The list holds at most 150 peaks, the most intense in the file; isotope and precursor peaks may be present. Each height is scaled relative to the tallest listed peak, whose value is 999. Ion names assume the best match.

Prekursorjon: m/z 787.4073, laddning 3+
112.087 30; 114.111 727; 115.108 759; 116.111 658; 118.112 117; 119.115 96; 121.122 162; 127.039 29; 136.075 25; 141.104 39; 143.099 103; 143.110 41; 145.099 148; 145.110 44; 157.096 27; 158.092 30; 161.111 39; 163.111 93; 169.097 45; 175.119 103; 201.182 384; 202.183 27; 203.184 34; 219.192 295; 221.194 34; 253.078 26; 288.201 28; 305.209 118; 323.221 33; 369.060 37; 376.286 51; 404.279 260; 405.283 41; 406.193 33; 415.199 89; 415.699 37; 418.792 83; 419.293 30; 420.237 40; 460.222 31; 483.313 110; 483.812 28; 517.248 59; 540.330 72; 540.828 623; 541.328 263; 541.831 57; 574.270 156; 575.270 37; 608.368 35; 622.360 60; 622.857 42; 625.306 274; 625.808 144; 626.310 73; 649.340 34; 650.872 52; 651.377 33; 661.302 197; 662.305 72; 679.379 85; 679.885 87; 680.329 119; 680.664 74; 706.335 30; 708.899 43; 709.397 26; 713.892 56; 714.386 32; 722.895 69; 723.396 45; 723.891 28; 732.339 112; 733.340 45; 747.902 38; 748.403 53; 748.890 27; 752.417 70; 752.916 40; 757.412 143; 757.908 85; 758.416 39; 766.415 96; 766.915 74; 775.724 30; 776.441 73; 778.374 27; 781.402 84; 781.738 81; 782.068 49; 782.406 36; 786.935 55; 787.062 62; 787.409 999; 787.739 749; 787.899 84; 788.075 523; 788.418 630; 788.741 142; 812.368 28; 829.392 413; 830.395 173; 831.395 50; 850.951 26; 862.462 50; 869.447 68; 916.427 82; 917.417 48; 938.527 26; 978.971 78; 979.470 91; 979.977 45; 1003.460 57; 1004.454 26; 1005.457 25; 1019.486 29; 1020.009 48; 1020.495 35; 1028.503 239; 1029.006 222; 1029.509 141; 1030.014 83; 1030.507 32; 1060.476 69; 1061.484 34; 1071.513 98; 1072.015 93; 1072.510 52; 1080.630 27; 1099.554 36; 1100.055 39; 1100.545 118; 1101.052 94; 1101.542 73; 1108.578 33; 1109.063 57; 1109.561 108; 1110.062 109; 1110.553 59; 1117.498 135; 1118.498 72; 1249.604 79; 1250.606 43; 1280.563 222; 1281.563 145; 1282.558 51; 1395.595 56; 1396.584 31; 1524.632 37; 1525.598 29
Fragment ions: 175.119 [y1 +R], 460.222 [y6], 517.248 [y7 +G], 574.270 [y8 +G], 661.302 [y9 +S], 732.339 [y10 +A], 829.392 [y11 +P], 415.199 [y11^2], 916.427 [y12 +S], 1003.460 [y13 +S], 1060.476 [y14 +G], 1117.498 [y15 +G], 1280.563 [y16 +Y], 1395.595 [y17 +D], 1524.632 [y18 +E], 978.971 [y19^2 +K(itraq8)], 404.279 [b1 +(itraq8)-V], 418.792 [b2^2 +K(itraq8)], 483.313 [b3^2 +E], 540.828 [b4^2 +D], 622.360 [b5^2 +Y], 650.872 [b6^2 +G], 679.379 [b7^2 +G], 722.895 [b8^2 +S], 766.415 [b9^2 +S], 158.092 [y1-17], 812.368 [y11-17], 406.193 [y11-18^2], 713.892 [b8-18^2], 757.412 [b9-18^2], 376.286 [a1], 781.402 [precursor-18^3], 787.409 [precursor^3], 141.104 [int(PA-28)], 169.097 [int(PA)], 112.087 [imm(R-17)], 136.075 [imm(Y)], 114.111 [reporter], 115.108 [reporter], 116.111 [reporter], 118.112 [reporter], 119.115 [reporter], 121.122 [reporter], 405.283 [b1+i], 415.699 [y11^2+i], 419.293 [b2^2+i], 483.812 [b3^2+i], 541.328 [b4^2+i], 541.831 [b4^2+2i], 575.270 [y8+i], 622.857 [b5^2+i], 651.377 [b6^2+i], 662.305 [y9+i], 679.885 [b7^2+i], 723.396 [b8^2+i], 733.340 [y10+i], 757.908 [b9-18^2+i], 758.416 [b9-18^2+2i], 766.915 [b9^2+i], 781.738 [precursor-18^3+i], 782.068 [precursor-18^3+2i], 782.406 [precursor-18^3+3i], 787.739 [precursor^3+i], 788.075 [precursor^3+2i], 830.395 [y11+i], 831.395 [y11+2i], 979.470 [y19^2+i], 979.977 [y19^2+2i], 1061.484 [y14+i], 1118.498 [y15+i], 1281.563 [y16+i], 1282.558 [y16+2i]
Potential peptides: {"(itraq8)-VK(itraq8)EDYGGSSPASGGGGGGGR": 0.99}
Modifications: an iTRAQ 8-plex tag on the N-terminus and an iTRAQ 8-plex tag on K2; Chemical formula: C84[13C]14H158N30[15N]2O35; Theoretical neutral mass: 2359.1978 Da; Explained intensity: 63%; Cleavages seen: 15 of 19; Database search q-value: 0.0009; Protein: RRM domain-containing protein (C7M84_016913, A0A423SLM2); Protein positions: 125-144; Measured neutral mass: 2359.200 Da

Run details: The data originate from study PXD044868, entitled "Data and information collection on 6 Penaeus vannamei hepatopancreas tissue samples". The sample analysed here came from Penaeus vannamei. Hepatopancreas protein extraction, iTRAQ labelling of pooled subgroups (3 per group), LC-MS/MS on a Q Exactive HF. The sample: material: hepatopancreas; treatment: white spot syndrome virus infection; time: 12 h post infection. The digest was prepared with trypsin. Note that the instrument was Q Exactive HF.